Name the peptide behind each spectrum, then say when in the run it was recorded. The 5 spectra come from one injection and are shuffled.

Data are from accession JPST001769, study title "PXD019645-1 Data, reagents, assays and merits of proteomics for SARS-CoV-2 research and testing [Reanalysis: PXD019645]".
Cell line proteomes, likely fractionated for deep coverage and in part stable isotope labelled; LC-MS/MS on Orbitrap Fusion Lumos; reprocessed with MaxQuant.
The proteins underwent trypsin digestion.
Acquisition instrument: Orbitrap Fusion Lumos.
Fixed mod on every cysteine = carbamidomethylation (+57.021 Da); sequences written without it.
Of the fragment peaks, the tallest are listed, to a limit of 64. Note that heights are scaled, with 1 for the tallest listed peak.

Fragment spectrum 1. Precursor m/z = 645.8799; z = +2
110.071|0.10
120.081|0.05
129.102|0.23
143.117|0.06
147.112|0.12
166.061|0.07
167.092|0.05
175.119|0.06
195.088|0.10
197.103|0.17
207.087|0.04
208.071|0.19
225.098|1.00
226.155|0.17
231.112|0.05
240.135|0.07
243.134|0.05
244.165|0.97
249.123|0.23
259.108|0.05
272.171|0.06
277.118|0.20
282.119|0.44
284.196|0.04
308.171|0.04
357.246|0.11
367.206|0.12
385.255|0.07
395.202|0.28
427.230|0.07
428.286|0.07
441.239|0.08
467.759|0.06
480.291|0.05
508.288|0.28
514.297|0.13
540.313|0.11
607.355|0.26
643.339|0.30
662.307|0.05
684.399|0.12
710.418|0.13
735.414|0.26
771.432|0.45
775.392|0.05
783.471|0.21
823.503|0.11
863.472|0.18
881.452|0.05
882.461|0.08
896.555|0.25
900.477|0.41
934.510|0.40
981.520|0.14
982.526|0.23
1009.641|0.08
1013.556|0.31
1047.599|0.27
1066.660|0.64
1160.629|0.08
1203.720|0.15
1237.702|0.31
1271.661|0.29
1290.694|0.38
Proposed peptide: SHGLLVQQALPK (prob. 0.99)
Annotation:
110.071|0.10 <Imm-H>
120.081|0.05 <none>
129.102|0.23 <y(1)-H2O>
143.117|0.06 <none>
147.112|0.12 <y(1)>
166.061|0.07 <none>
167.092|0.05 <internal-HG-CO>
175.119|0.06 <none>
195.088|0.10 <internal-HG>
197.103|0.17 <a(2)>
207.087|0.04 <b(2)-H2O>
208.071|0.19 <none>
225.098|1.00 <b(2)>
226.155|0.17 <y(2)-H2O>
231.112|0.05 <none>
240.135|0.07 <none>
243.134|0.05 <none>
244.165|0.97 <y(2)>
249.123|0.23 <none>
259.108|0.05 <none>
272.171|0.06 <none>
277.118|0.20 <none>
282.119|0.44 <b(3)>
284.196|0.04 <internal-GLL>
308.171|0.04 <internal-HGL>
357.246|0.11 <y(3)>
367.206|0.12 <a(4)>
385.255|0.07 <none>
395.202|0.28 <b(4)>
427.230|0.07 <internal-VQQA>
428.286|0.07 <y(4)>
441.239|0.08 <none>
467.759|0.06 <b(9)²⁺>
480.291|0.05 <a(5)>
508.288|0.28 <b(5)>
514.297|0.13 <none>
540.313|0.11 <none>
607.355|0.26 <b(6)>
643.339|0.30 <none>
662.307|0.05 <none>
684.399|0.12 <y(6)>
710.418|0.13 <none>
735.414|0.26 <b(7)>
771.432|0.45 <none>
775.392|0.05 <none>
783.471|0.21 <y(7)>
823.503|0.11 <none>
863.472|0.18 <b(8)>
881.452|0.05 <none>
882.461|0.08 <none>
896.555|0.25 <y(8)>
900.477|0.41 <none>
934.510|0.40 <b(9)>
981.520|0.14 <none>
982.526|0.23 <none>
1009.641|0.08 <y(9)>
1013.556|0.31 <none>
1047.599|0.27 <b(10)>
1066.660|0.64 <y(10)>
1160.629|0.08 <none>
1203.720|0.15 <y(11)>
1237.702|0.31 <none>
1271.661|0.29 <none>
1290.694|0.38 <none>
Likely co-fragmented peptide: EFLEKEELPR (2+, m/z 645.34): y(1) 175.119, y(2) 272.171, b(2) 277.118, y(3) 385.255, y(4) 514.297, y(5) 643.339, y(6) 771.432, y(7) 900.477, y(8) 1013.556, y(9) 1160.629
tR = 7.5 min

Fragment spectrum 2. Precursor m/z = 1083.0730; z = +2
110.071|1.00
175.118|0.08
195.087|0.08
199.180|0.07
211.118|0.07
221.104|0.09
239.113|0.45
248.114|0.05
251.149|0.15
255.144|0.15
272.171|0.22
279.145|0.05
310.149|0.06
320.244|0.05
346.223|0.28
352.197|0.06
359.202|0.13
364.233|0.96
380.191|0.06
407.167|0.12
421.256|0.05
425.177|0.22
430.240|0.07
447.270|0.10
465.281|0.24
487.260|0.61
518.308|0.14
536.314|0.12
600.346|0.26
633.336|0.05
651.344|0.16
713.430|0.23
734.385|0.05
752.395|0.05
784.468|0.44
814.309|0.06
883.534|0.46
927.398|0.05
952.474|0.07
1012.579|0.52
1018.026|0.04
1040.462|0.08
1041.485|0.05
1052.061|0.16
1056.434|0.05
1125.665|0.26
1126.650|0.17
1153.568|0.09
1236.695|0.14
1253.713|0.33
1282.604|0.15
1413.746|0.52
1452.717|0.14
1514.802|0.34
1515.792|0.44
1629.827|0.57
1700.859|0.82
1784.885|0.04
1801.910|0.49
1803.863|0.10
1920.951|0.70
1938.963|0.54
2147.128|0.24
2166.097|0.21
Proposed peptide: LLHTADTCQLEVALIGASPR (prob. 0.99)
Annotation:
110.071|1.00 <Imm-H>
175.118|0.08 <y(1)>
195.087|0.08 <none>
199.180|0.07 <a(2)>
211.118|0.07 <internal-HT-CO>
221.104|0.09 <internal-HT-H2O>
239.113|0.45 <internal-HT>
248.114|0.05 <none>
251.149|0.15 <internal-LH>
255.144|0.15 <y(2)-NH3>
272.171|0.22 <y(2)>
279.145|0.05 <none>
310.149|0.06 <internal-HTA>
320.244|0.05 <none>
346.223|0.28 <b(3)-H2O>
352.197|0.06 <internal-LHT>
359.202|0.13 <y(3)>
364.233|0.96 <b(3)>
380.191|0.06 <none>
407.167|0.12 <none>
421.256|0.05 <none>
425.177|0.22 <internal-HTAD>
430.240|0.07 <y(4)>
447.270|0.10 <b(4)-H2O>
465.281|0.24 <b(4)>
487.260|0.61 <y(5)>
518.308|0.14 <b(5)-H2O>
536.314|0.12 <b(5)>
600.346|0.26 <y(6)>
633.336|0.05 <b(6)-H2O>
651.344|0.16 <b(6)>
713.430|0.23 <y(7)>
734.385|0.05 <b(7)-H2O>
752.395|0.05 <b(7)>
784.468|0.44 <y(8)>
814.309|0.06 <none>
883.534|0.46 <y(9)>
927.398|0.05 <none>
952.474|0.07 <none>
1012.579|0.52 <y(10)>
1018.026|0.04 <y(19)-NH3²⁺>
1040.462|0.08 <none>
1041.485|0.05 <none>
1052.061|0.16 <none>
1056.434|0.05 <none>
1125.665|0.26 <y(11)>
1126.650|0.17 <none>
1153.568|0.09 <b(10)>
1236.695|0.14 <y(12)-NH3>
1253.713|0.33 <y(12)>
1282.604|0.15 <b(11)>
1413.746|0.52 <y(13)>
1452.717|0.14 <b(13)>
1514.802|0.34 <y(14)>
1515.792|0.44 <y(14)+i>
1629.827|0.57 <y(15)>
1700.859|0.82 <y(16)>
1784.885|0.04 <y(17)-NH3>
1801.910|0.49 <y(17)>
1803.863|0.10 <none>
1920.951|0.70 <y(18)-H2O>
1938.963|0.54 <y(18)>
2147.128|0.24 <none>
2166.097|0.21 <none>
tR = 12.3 min

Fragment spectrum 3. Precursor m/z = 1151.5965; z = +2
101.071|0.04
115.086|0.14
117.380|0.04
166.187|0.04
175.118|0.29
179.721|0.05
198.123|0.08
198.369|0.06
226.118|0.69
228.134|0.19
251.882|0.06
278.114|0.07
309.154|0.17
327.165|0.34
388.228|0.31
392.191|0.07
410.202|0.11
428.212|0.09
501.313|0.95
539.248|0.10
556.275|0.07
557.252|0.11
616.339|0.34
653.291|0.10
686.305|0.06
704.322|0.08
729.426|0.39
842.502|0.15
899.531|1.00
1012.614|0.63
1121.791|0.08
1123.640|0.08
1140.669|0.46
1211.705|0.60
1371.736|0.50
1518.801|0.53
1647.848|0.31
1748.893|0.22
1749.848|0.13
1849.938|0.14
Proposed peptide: INPQTTEFCAQLGIIDINVR (prob. 0.99)
Annotation:
101.071|0.04 <Imm-Q>
115.086|0.14 <none>
117.380|0.04 <none>
166.187|0.04 <none>
175.118|0.29 <y(1)>
179.721|0.05 <none>
198.123|0.08 <internal-PQ-CO>
198.369|0.06 <none>
226.118|0.69 <internal-PQ>
228.134|0.19 <b(2)>
251.882|0.06 <none>
278.114|0.07 <none>
309.154|0.17 <internal-PQT-H2O>
327.165|0.34 <internal-PQT>
388.228|0.31 <y(3)>
392.191|0.07 <none>
410.202|0.11 <none>
428.212|0.09 <internal-PQTT>
501.313|0.95 <y(4)>
539.248|0.10 <none>
556.275|0.07 <none>
557.252|0.11 <internal-PQTTE>
616.339|0.34 <y(5)>
653.291|0.10 <none>
686.305|0.06 <none>
704.322|0.08 <internal-PQTTEF>
729.426|0.39 <y(6)>
842.502|0.15 <y(7)>
899.531|1.00 <y(8)>
1012.614|0.63 <y(9)>
1121.791|0.08 <none>
1123.640|0.08 <y(10)-NH3>
1140.669|0.46 <y(10)>
1211.705|0.60 <y(11)>
1371.736|0.50 <y(12)>
1518.801|0.53 <y(13)>
1647.848|0.31 <y(14)>
1748.893|0.22 <y(15)>
1749.848|0.13 <none>
1849.938|0.14 <y(16)>
tR = 15.3 min

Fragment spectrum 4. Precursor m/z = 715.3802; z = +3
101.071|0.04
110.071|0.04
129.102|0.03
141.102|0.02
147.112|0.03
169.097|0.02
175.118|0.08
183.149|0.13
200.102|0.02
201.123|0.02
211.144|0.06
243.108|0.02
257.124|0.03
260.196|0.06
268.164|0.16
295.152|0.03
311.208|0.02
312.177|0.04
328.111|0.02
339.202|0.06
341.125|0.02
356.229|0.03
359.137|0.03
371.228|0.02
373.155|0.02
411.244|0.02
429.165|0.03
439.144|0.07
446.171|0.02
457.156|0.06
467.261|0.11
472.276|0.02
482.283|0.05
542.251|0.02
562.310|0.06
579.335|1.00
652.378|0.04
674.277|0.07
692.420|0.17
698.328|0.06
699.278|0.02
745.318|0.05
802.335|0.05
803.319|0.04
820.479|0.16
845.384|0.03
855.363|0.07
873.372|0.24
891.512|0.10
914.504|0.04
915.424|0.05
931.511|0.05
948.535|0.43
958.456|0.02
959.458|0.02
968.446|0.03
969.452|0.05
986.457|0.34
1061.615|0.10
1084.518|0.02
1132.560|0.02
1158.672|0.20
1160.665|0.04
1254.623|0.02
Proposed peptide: APTCSLDGALPLGAQIPAVHR (prob. 0.99)
Annotation:
101.071|0.04 <Imm-Q>
110.071|0.04 <Imm-H>
129.102|0.03 <none>
141.102|0.02 <a(2)>
147.112|0.03 <none>
169.097|0.02 <b(2)>
175.118|0.08 <y(1)>
183.149|0.13 <internal-LP-CO>
200.102|0.02 <internal-AQ>
201.123|0.02 <internal-SL>
211.144|0.06 <internal-LP>
243.108|0.02 <none>
257.124|0.03 <internal-GAQ>
260.196|0.06 <none>
268.164|0.16 <internal-PLG>
295.152|0.03 <y(2)-NH3>
311.208|0.02 <none>
312.177|0.04 <y(2)>
328.111|0.02 <none>
339.202|0.06 <internal-QIP>
341.125|0.02 <internal-PTC-H2O>
356.229|0.03 <none>
359.137|0.03 <internal-PTC>
371.228|0.02 <none>
373.155|0.02 <none>
411.244|0.02 <y(3)>
429.165|0.03 <none>
439.144|0.07 <none>
446.171|0.02 <internal-PTCS>
457.156|0.06 <none>
467.261|0.11 <internal-PLGAQ>
472.276|0.02 <none>
482.283|0.05 <y(4)>
542.251|0.02 <none>
562.310|0.06 <y(5)-NH3>
579.335|1.00 <y(5)>
652.378|0.04 <none>
674.277|0.07 <internal-PTCSLD>
692.420|0.17 <y(6)>
698.328|0.06 <none>
699.278|0.02 <none>
745.318|0.05 <b(7)>
802.335|0.05 <b(8)>
803.319|0.04 <none>
820.479|0.16 <y(7)>
845.384|0.03 <a(9)>
855.363|0.07 <b(9)-H2O>
873.372|0.24 <b(9)>
891.512|0.10 <y(8)>
914.504|0.04 <none>
915.424|0.05 <none>
931.511|0.05 <y(9)-NH3>
948.535|0.43 <y(9)>
958.456|0.02 <none>
959.458|0.02 <none>
968.446|0.03 <b(10)-H2O>
969.452|0.05 <none>
986.457|0.34 <b(10)>
1061.615|0.10 <y(10)>
1084.518|0.02 <none>
1132.560|0.02 <none>
1158.672|0.20 <y(11)>
1160.665|0.04 <none>
1254.623|0.02 <none>
tR = 12.1 min

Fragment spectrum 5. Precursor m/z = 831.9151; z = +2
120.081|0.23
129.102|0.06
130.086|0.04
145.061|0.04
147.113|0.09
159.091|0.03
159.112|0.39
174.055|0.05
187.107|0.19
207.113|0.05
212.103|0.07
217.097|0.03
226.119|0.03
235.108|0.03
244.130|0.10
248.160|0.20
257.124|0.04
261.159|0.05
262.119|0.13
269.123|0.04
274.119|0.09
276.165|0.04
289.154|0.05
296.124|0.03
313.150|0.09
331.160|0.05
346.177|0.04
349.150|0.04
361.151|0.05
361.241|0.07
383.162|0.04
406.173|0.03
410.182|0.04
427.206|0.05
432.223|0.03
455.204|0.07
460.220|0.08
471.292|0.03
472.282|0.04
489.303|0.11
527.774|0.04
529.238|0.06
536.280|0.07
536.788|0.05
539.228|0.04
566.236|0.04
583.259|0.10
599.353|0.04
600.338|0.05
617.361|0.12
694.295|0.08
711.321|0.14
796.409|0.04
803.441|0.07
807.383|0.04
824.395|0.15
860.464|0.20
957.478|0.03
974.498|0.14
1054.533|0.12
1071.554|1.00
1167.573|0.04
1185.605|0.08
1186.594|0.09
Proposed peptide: SVGSFNPNGWQQITK (prob. 0.99)
Annotation:
120.081|0.23 <Imm-F>
129.102|0.06 <y(1)-H2O>
130.086|0.04 <y(1)-NH3>
145.061|0.04 <internal-GS>
147.113|0.09 <y(1)>
159.091|0.03 <Imm-W>
159.112|0.39 <a(2)>
174.055|0.05 <none>
187.107|0.19 <b(2)>
207.113|0.05 <internal-SF-CO>
212.103|0.07 <internal-NP>
217.097|0.03 <internal-SF-H2O>
226.119|0.03 <b(3)-H2O>
235.108|0.03 <internal-SF>
244.130|0.10 <b(3)>
248.160|0.20 <y(2)>
257.124|0.04 <internal-QQ>
261.159|0.05 <none>
262.119|0.13 <internal-FN>
269.123|0.04 <internal-PNG>
274.119|0.09 <none>
276.165|0.04 <none>
289.154|0.05 <none>
296.124|0.03 <none>
313.150|0.09 <b(4)-H2O>
331.160|0.05 <b(4)>
346.177|0.04 <none>
349.150|0.04 <internal-SFN>
361.151|0.05 <none>
361.241|0.07 <y(3)>
383.162|0.04 <none>
406.173|0.03 <internal-GSFN>
410.182|0.04 <none>
427.206|0.05 <none>
432.223|0.03 <none>
455.204|0.07 <internal-PNGW>
460.220|0.08 <b(5)-H2O>
471.292|0.03 <y(4)-H2O>
472.282|0.04 <y(4)-NH3>
489.303|0.11 <y(4)>
527.774|0.04 <y(9)-NH3²⁺>
529.238|0.06 <none>
536.280|0.07 <y(9)²⁺>
536.788|0.05 <none>
539.228|0.04 <none>
566.236|0.04 <none>
583.259|0.10 <internal-PNGWQ>
599.353|0.04 <y(5)-H2O>
600.338|0.05 <y(5)-NH3>
617.361|0.12 <y(5)>
694.295|0.08 <none>
711.321|0.14 <internal-PNGWQQ>
796.409|0.04 <none>
803.441|0.07 <y(6)>
807.383|0.04 <none>
824.395|0.15 <none>
860.464|0.20 <y(7)>
957.478|0.03 <y(8)-NH3>
974.498|0.14 <y(8)>
1054.533|0.12 <y(9)-NH3>
1071.554|1.00 <y(9)>
1167.573|0.04 <y(10)-H2O>
1185.605|0.08 <y(10)>
1186.594|0.09 <none>
tR = 10.9 min